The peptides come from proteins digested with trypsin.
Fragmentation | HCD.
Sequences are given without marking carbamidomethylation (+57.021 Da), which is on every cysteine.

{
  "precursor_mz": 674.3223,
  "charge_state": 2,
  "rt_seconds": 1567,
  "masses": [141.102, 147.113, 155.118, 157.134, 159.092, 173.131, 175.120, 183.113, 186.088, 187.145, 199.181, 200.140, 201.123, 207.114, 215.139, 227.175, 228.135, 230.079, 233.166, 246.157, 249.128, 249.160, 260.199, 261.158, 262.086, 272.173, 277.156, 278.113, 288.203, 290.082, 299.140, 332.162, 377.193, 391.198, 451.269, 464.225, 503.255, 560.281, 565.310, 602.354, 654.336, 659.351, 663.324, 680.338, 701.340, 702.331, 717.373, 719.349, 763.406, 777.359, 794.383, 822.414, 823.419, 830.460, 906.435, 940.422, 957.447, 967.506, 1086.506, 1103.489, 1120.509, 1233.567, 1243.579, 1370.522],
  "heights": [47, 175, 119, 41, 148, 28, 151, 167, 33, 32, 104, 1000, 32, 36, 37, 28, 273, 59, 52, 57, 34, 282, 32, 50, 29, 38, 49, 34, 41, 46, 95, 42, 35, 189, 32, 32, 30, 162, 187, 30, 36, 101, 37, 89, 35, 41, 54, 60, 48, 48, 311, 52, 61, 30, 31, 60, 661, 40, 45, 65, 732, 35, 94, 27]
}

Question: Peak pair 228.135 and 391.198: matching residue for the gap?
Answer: The two peaks differ by 163.063; this matches tyrosine (Y), residue mass 163.063.

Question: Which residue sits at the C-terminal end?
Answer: R, that is, arginine.

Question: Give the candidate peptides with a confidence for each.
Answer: NLYYNDNYLR - secure

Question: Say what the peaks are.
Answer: 175.120 -> y1 +R, 288.203 -> y2 +L, 451.269 -> y3 +Y, 565.310 -> y4 +N, 680.338 -> y5 +D, 794.383 -> y6 +N, 957.447 -> y7 +Y, 1120.509 -> y8 +Y, 228.135 -> b2 +NL, 391.198 -> b3 +Y, 332.162 -> y5-NH3(2+), 777.359 -> y6-NH3, 940.422 -> y7-NH3, 1103.489 -> y8-NH3, 200.140 -> a2, 230.079 -> int. ND, 249.160 -> int. LY-CO, 277.156 -> int. LY, 278.113 -> int. YN

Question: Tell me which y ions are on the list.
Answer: y1, y2, y3, y4, y5, y6, y7 and y8.

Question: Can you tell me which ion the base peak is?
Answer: The peak at m/z 200.140 is assigned to a2, which represents the first 2 residues (NL), charge 1+, minus CO.

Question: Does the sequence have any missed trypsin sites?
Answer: No site was missed.

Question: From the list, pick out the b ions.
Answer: b2 and b3.